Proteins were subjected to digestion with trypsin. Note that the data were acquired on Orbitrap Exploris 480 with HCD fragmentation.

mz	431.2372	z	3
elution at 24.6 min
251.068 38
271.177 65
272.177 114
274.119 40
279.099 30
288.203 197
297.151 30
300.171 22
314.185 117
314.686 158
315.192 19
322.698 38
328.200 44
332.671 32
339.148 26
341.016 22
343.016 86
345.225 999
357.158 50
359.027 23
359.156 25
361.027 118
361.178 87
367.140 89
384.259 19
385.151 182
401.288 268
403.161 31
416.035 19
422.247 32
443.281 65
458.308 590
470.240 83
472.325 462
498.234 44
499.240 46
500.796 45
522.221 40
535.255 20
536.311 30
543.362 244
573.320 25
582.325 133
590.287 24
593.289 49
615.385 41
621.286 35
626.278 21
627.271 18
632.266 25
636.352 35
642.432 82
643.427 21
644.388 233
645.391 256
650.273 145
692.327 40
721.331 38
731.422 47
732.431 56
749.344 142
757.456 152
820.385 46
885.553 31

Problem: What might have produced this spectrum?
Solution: GAYDKDVAALLR
Reliability: very strong

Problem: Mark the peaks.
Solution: y2 288.20, y3 401.29, y4 472.33, y5 543.36, y6 642.43, y7 757.46, y8 885.55, y8²⁺ 443.28, y9²⁺ 500.80, y10²⁺ 582.33, b5 535.26, b6 650.27, b7 749.34, b8 820.39, y2-NH3 271.18, y3-NH3 384.26, y10-H2O²⁺ 573.32, b3-H2O 274.12, b6-H2O 632.27, int(DKD) 359.16, int(YDKD) 522.22